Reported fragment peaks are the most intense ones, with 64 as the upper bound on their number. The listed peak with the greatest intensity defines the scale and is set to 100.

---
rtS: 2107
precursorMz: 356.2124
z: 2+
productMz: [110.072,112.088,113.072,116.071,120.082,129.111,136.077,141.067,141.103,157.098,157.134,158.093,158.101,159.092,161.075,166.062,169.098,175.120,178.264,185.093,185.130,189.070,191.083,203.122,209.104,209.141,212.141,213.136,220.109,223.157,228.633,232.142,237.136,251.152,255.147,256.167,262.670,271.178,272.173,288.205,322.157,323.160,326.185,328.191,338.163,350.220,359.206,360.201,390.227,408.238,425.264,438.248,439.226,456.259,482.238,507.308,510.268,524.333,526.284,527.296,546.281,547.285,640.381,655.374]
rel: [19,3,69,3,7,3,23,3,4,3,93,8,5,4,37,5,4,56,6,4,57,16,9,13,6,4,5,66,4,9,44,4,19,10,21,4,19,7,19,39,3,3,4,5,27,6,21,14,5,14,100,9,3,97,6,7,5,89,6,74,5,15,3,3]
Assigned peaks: 112.09 imm(R-NH3), 141.10 internal-AP-CO, 157.10 internal-PS-CO, 157.13 a2, 158.09 y1-NH3, 169.10 internal-AP, 175.12 y1, 185.09 internal-PS, 185.13 b2, 228.63 y4²⁺, 255.15 y2-NH3, 256.17 b3, 272.17 y2, 359.21 y3, 438.25 y4-H2O, 456.26 y4, 510.27 y5-NH3, 527.30 y5, 640.38 y6
Sequence: ALAPSPR (99%)
PTMs: none | Calculated mass: 710.4075 Da | Bonds covered: 6 of 6 | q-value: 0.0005 | Source protein: Probable amino acid ABC transporter, ATP-binding protein (RHE_CH04004, Q2K338) | Species: Rhizobium etli | Observed mass: 710.410 Da

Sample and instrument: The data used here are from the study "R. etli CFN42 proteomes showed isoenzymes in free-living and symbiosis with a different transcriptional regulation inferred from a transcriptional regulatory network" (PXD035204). Organism: Rhizobium etli CFN 42. Conditions of this sample: strain: CFN42; material: bacteroids from root nodules; setting: symbiosis with Phaseolus vulgaris; time: 18 days post-inoculation. For digestion, trypsin was used. Mass spectrometer LTQ, fragmentation HCD.